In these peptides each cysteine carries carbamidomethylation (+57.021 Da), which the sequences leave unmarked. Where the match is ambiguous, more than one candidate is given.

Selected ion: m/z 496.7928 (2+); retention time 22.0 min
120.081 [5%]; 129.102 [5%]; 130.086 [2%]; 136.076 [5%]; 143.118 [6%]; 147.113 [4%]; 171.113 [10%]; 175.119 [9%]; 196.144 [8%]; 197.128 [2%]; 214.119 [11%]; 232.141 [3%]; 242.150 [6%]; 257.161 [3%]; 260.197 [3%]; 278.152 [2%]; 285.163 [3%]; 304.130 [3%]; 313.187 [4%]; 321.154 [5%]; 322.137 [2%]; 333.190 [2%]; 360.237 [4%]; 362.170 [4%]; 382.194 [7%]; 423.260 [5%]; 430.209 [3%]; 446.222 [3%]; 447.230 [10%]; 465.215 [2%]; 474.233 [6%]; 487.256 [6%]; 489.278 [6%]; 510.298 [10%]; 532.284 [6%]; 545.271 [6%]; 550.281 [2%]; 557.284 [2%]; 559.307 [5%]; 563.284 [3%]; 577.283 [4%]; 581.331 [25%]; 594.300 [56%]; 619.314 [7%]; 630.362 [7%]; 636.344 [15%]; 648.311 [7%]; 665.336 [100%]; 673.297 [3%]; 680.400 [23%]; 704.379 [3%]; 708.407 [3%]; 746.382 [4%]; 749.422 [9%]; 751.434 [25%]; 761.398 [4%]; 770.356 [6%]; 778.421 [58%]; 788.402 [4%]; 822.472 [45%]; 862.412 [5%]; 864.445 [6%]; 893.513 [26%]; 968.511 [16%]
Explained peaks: y1+ +K at 147.113; y2+ +L at 260.197; y3+ +Y at 423.260; y5+ +AS at 581.331; y6+ +V at 680.400; y7+ +A at 751.434; y8+ +A at 822.472; y9+ +A at 893.513; b2+ +VA at 171.113; b3+ +A at 242.150; b4+ +A at 313.187; y1-H2O+ at 129.102; y1-NH3+ at 130.086; a2+ at 143.118; ASY-H2O internal at 304.130; ASY internal at 322.137; immonium Y at 136.076
Peptide: VAAAVASYLK
P(correct): 99%
Theoretical neutral mass: 991.5702 Da | Precursor mass error: +0.8 ppm | Explained intensity: 31% | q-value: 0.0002 | Source protein: Clathrin heavy chain (PPAR00522_LOCUS12783, A0A7S0V4E8) | Position in protein: 1127-1136 | Measured neutral mass: 991.571 Da
Likely also present: GGVLAFNTGR [z=2] - y1+ at 175.119; b3+ at 214.119; y2+ at 232.141; y3+ at 333.190; y4+ at 447.230; y5+ at 594.300; y6+ at 665.336; y7+ at 778.421

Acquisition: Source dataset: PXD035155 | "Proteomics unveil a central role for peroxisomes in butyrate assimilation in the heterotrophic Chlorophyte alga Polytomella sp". The sample comes from Polytomella sp. SAG 198.80. Enzyme used for proteolysis: trypsin. Instrument used: Q Exactive HF.